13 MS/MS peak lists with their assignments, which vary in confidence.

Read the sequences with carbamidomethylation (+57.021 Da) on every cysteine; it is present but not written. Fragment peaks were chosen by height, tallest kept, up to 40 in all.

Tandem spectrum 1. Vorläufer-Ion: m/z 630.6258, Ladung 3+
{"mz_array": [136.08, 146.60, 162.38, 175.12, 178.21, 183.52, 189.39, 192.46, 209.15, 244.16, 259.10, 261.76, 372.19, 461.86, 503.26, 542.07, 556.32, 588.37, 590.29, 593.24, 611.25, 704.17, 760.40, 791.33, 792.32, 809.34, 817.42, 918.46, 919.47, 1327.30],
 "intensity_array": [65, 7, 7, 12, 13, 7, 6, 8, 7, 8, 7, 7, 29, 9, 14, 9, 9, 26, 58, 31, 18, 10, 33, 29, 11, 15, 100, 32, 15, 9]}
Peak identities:
136.08 → Y immonium
175.12 → y1
372.19 → y7-17^2
503.26 → y4
590.29 → y5
593.24 → b5-18
611.25 → b5
760.40 → y7
791.33 → b7-18
792.32 → b7-17
809.34 → b7
817.42 → y8
918.46 → y9
Hits:
* HNEETPTYTGGISEQAR, probability 0.99
PTMs: none
Precursor error: +0.2 ppm

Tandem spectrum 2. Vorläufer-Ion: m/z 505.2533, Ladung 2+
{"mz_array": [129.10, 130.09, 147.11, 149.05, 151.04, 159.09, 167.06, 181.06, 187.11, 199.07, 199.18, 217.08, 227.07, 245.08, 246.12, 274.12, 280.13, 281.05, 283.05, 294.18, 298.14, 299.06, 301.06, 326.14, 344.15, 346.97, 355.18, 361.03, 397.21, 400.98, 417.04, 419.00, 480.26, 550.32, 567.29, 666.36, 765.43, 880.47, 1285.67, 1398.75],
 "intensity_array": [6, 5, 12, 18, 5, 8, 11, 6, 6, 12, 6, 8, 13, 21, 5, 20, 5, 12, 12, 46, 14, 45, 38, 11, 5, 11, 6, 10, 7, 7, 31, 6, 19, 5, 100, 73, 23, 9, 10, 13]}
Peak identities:
129.10 → y1-18
130.09 → y1-17
147.11 → y1
159.09 → W immonium
187.11 → internal VS
217.08 → a2
227.07 → b2-18
245.08 → b2
246.12 → internal SW-28
274.12 → internal SW
294.18 → y2
326.14 → b3-18
344.15 → b3
480.26 → y3
567.29 → y4
666.36 → y5
765.43 → y6
Hits:
* EDVVSWFK, probability 0.99
PTMs: none
Precursor error: +0.4 ppm

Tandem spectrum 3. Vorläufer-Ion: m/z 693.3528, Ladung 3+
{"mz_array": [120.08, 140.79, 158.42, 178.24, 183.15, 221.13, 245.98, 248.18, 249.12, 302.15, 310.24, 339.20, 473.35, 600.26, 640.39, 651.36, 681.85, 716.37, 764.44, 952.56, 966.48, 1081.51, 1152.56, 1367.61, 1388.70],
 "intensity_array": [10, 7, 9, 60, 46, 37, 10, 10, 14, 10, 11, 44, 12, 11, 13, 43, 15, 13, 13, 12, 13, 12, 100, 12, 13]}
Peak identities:
120.08 → F immonium
221.13 → a2
249.12 → b2
339.20 → internal PLQ
651.36 → y5
681.85 → y12^2
716.37 → b6
764.44 → y6
966.48 → y8
1081.51 → y9
1152.56 → y10
Hits:
* TFEPLQPIADSDIESFLR, probability 0.90
PTMs: none
Precursor error: -0.1 ppm

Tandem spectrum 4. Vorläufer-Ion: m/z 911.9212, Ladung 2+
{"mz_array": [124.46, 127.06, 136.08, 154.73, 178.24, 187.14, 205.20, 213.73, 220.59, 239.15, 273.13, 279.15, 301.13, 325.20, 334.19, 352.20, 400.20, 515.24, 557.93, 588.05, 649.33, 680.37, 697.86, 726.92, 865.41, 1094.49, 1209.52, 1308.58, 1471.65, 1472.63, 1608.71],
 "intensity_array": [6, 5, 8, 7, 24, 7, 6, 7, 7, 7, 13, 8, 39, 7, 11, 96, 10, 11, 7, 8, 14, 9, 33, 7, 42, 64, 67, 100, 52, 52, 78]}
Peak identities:
136.08 → Y immonium
187.14 → a2
273.13 → internal HY-28
301.13 → internal HY
334.19 → b3-18
352.20 → b3
400.20 → internal HYV
865.41 → y7
1094.49 → y10
1209.52 → y11
1308.58 → y12
1471.65 → y13
1608.71 → y14
Hits:
* TIHYVDGGDFGNREDK, probability 0.90
PTMs: none
Precursor error: -0.2 ppm

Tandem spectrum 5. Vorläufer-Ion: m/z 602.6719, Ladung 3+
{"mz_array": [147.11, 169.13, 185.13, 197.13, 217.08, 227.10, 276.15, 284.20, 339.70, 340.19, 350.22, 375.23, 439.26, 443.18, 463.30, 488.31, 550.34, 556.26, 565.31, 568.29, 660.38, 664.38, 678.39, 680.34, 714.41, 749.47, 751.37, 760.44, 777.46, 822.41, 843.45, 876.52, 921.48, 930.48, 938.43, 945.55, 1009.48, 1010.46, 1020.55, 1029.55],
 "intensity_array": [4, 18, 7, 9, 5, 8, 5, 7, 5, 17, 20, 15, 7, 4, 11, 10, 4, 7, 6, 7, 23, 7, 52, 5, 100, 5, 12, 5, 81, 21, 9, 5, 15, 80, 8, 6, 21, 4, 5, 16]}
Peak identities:
147.11 → y1
217.08 → internal SE
227.10 → internal EP
276.15 → y2
339.70 → b6^2
340.19 → internal PEI
350.22 → b3
375.23 → y3
439.26 → internal PEIV
443.18 → internal SEPE
463.30 → b4
488.31 → y4
550.34 → b5
568.29 → internal PEIVE
660.38 → b6-18
678.39 → b6
714.41 → y6
749.47 → a7
760.44 → b7-17
777.46 → b7
843.45 → y7
876.52 → b8
930.48 → y8
945.55 → b9-18
1029.55 → y9
Hits:
* LVHISQVVSEPEIVEK, probability 0.99
PTMs: none
Precursor error: +0.2 ppm

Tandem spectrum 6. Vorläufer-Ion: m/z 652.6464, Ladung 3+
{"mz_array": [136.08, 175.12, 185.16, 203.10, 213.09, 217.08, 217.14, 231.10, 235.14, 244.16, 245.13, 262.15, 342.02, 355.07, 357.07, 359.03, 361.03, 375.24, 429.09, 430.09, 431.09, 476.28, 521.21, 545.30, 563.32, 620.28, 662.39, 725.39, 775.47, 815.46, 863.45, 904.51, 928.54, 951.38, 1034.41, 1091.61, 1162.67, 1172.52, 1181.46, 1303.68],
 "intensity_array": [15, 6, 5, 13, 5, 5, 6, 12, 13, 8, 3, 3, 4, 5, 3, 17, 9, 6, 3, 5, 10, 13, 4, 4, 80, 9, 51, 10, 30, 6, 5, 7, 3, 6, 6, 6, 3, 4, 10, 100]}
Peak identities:
175.12 → y1
203.10 → internal TE-28
213.09 → internal TE-18
217.08 → internal SE
217.14 → a2
231.10 → internal TE
245.13 → b2
262.15 → y2
375.24 → y3
476.28 → y4
521.21 → b4
545.30 → y5-18
563.32 → y5
620.28 → b5
662.39 → y6
775.47 → y7
904.51 → y8
951.38 → b8
1034.41 → b9-18
1181.46 → b10
Hits:
* LMEM[Oxidation]VSEDTELVSTLSR, probability 0.80
* LM[Oxidation]EMVSEDTELVSTLSR, probability 0.15
The site of the modification is ambiguous.

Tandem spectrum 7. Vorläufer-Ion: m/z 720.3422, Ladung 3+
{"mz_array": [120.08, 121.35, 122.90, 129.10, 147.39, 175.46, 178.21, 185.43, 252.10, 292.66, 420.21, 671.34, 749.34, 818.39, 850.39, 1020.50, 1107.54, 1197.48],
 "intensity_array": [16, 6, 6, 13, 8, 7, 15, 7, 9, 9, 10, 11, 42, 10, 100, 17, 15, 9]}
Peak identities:
120.08 → F immonium
129.10 → y1-18
420.21 → y4
671.34 → b7-18
749.34 → y7
818.39 → b8
850.39 → y8
1020.50 → y10
1107.54 → y11
Hits:
* TKSESGVEFSSGITSNQESGK, probability 0.90
PTMs: none
Precursor error: +1.0 ppm

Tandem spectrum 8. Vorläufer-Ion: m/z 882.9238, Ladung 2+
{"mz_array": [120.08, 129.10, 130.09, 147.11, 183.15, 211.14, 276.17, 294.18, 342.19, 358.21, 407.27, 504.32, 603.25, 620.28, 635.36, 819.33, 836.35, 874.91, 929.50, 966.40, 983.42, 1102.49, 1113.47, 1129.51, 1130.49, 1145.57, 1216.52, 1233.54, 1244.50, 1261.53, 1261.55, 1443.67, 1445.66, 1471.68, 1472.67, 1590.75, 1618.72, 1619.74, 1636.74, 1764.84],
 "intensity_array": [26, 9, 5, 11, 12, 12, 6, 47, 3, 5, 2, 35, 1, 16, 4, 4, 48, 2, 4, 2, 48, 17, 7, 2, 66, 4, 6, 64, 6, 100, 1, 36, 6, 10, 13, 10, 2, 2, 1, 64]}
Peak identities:
120.08 → F immonium
129.10 → y1-18
130.09 → y1-17
147.11 → y1
183.15 → internal PI-28
211.14 → internal PI
276.17 → y2-18
294.18 → y2
342.19 → b3
358.21 → internal PIF
407.27 → y3
504.32 → y4
603.25 → b5-17
620.28 → b5
635.36 → y5
819.33 → b7-17
836.35 → b7
929.50 → y7
966.40 → b8-17
983.42 → b8
1102.49 → a9
1113.47 → b9-17
1130.49 → b9
1145.57 → y9
1233.54 → a10
1244.50 → b10-17
1261.53 → b10
1443.67 → a12
1471.68 → b12
1764.84 → precursor
Hits:
* RANYDTDFFMPIFK, probability 0.99
PTMs: none
Precursor error: -0.6 ppm

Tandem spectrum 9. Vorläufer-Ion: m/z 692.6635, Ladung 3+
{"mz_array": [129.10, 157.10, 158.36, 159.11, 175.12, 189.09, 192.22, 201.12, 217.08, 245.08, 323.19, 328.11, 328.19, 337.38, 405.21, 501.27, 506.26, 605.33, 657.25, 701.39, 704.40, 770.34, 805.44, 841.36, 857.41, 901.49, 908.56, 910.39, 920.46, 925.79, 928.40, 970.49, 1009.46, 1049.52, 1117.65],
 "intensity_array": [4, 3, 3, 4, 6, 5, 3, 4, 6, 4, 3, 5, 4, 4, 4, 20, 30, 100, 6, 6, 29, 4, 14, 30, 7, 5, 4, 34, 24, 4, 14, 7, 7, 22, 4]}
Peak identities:
175.12 → y1
189.09 → a2
201.12 → internal SL
217.08 → b2
245.08 → internal ED
405.21 → y3
506.26 → y4
605.33 → y5
657.25 → b6
704.40 → y6
770.34 → b7
805.44 → y7
841.36 → b8
910.39 → b9-18
920.46 → y8
928.40 → b9
1009.46 → b10-18
1049.52 → y9
Hits:
* TDSEHSLASVEDTVVTTER, probability 0.99
PTMs: none
Precursor error: +1.5 ppm

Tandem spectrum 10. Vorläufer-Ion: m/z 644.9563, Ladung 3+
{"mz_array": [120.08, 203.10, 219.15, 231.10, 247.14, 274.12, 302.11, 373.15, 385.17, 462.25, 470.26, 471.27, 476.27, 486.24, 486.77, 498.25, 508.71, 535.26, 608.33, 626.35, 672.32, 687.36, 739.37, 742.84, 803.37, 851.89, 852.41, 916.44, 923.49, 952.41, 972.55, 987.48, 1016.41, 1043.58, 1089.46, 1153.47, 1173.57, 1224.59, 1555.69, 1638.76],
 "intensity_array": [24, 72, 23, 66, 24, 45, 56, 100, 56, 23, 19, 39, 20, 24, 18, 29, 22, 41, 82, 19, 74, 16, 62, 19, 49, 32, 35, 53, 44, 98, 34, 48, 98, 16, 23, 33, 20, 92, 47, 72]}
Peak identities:
120.08 → F immonium
203.10 → a2
231.10 → b2
508.71 → y8^2
742.84 → y12^2
851.89 → y14^2
952.41 → y8-64
1016.41 → y8
1089.46 → y9-64
1153.47 → y9
1555.69 → y13
1638.76 → y14-64
Hits:
* TEFAAFLHPEDHSEM[Oxidation]R, probability 0.90
PTMs: oxidation on M15
Precursor error: -0.1 ppm

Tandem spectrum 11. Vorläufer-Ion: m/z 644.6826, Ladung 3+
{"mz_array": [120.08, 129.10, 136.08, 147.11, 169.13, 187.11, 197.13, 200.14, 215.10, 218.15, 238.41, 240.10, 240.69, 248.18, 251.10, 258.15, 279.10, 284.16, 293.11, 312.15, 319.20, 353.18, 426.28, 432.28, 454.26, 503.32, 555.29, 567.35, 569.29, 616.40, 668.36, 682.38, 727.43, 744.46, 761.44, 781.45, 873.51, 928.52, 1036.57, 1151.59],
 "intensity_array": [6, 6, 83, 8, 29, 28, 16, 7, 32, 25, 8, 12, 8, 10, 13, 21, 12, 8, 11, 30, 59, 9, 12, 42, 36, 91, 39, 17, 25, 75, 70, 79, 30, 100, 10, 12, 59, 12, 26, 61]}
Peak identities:
129.10 → y1-18
136.08 → Y immonium
147.11 → y1
169.13 → internal PV-28
187.11 → a2
197.13 → internal PV
200.14 → y2-18
215.10 → b2
218.15 → y2
251.10 → internal DY-28
258.15 → internal SGL
279.10 → internal DY
284.16 → a3
293.11 → internal YE
312.15 → b3
319.20 → y3
432.28 → y4
454.26 → internal PVSGL
503.32 → y5
555.29 → b6
567.35 → internal PVSGLI
616.40 → y6
668.36 → b7
727.43 → y7-17
744.46 → y7
781.45 → b8
873.51 → y8
1036.57 → y9
1151.59 → y10
Hits:
* VDPVSGLIDYEQLAITAK, probability 0.99
PTMs: none
Precursor error: +0.4 ppm

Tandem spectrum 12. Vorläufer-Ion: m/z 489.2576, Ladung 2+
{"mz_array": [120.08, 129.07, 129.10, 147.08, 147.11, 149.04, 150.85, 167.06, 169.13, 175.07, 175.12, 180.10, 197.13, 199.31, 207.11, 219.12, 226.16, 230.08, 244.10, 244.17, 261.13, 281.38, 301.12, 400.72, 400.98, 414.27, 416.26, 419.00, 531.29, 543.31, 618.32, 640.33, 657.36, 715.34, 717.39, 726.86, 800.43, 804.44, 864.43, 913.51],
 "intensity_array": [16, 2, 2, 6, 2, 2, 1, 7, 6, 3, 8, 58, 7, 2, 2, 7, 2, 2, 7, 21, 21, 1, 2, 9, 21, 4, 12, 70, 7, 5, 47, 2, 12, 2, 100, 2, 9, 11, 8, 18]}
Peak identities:
175.12 → y1
197.13 → b2-64
261.13 → b2
416.26 → y3
531.29 → y4
618.32 → y5
717.39 → y6
800.43 → y7-64
864.43 → y7
Hits:
* LM[Oxidation]VSDLQR, probability 0.99
PTMs: oxidation on M2
Precursor error: -0.5 ppm

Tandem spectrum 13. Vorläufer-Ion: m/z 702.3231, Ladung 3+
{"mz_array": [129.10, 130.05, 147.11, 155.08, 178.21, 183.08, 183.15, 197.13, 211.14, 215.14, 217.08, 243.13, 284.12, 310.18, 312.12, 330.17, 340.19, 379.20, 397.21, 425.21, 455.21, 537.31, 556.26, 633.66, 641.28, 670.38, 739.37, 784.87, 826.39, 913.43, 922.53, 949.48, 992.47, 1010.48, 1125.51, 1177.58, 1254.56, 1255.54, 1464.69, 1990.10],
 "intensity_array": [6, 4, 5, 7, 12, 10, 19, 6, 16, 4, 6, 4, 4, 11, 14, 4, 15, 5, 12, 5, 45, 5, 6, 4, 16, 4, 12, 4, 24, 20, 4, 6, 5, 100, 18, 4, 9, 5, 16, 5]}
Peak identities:
129.10 → y1-18
147.11 → y1
155.08 → a2
183.08 → b2
183.15 → internal PL-28
211.14 → internal PL
215.14 → internal EI-28
217.08 → internal DT
243.13 → internal EI
284.12 → a3
310.18 → y2
312.12 → b3
330.17 → internal IDT
340.19 → internal PLE
397.21 → a4
425.21 → b4
455.21 → internal PLED
537.31 → y4
641.28 → b6
739.37 → y6
826.39 → y7
913.43 → y8
992.47 → y9-18
1010.48 → y9
1125.51 → y10
1254.56 → y11
1464.69 → y13
Hits:
* [Gln->pyro-Glu]-QAEIDTPLEDPSSSDQVYK, probability 0.99
PTMs: cyclisation to pyroglutamate on the N-terminus
Precursor error: -0.5 ppm

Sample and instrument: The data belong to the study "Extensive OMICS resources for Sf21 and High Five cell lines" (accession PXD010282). The study's record names Spodoptera frugiperda and Trichoplusia ni. Digestion: trypsin. Note that fragments of known charge are reported as if singly charged.